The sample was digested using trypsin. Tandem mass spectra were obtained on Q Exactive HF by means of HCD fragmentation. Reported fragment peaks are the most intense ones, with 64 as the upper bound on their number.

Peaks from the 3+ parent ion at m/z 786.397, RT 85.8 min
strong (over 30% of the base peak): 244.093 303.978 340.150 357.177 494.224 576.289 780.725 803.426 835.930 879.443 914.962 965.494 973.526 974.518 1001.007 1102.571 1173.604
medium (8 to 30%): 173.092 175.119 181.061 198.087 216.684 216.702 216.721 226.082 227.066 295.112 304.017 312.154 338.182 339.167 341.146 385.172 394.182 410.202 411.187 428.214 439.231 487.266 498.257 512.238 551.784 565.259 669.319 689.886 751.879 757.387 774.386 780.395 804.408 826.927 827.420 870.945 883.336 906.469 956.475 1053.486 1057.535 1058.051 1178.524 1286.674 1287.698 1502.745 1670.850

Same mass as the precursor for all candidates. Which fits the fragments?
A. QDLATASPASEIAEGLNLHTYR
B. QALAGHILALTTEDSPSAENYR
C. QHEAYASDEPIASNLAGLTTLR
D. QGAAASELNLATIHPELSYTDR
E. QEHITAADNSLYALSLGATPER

(A)
Totals of matched b and y ions: 23 for A, 2 for B, 2 for C, 1 for D and 2 for E.

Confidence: secure, 99%
What each peak is:
- 835.930: y15++
- 1173.604: y10
- 244.093: b2
- 357.177: b3
- 973.526: y8
- 879.443: y16++
- 780.725: prec-NH3+++
- 1102.571: y9
- 1001.007: y19++
- 803.426: y6
- 340.150: b3-NH3
- 576.289: y4
- 965.494: y18++
- 914.962: y17++
- 780.395: prec-H2O+++
- 428.214: b4
- 1286.674: y11
- 1053.486: b11-H2O
- 512.238: b5-NH3
- 751.879: y13++
- 227.066: b2-NH3
- 226.082: b2-H2O
- 439.231: y3
- 827.420: y15-NH3++
- 411.187: b4-NH3
- 669.319: b7-H2O
- 385.172: internal PASE
- 498.257: internal PASEI
- 1057.535: y20++
- 1670.850: y15
- 338.182: y2
- 175.119: y1
- 339.167: b3-H2O
- 826.927: y15-H2O++
- 410.202: b4-H2O
- 870.945: y16-NH3++
- 956.475: y18-H2O++
- 1502.745: y13
- 487.266: y8++
- 173.092: internal AT
- 551.784: y9++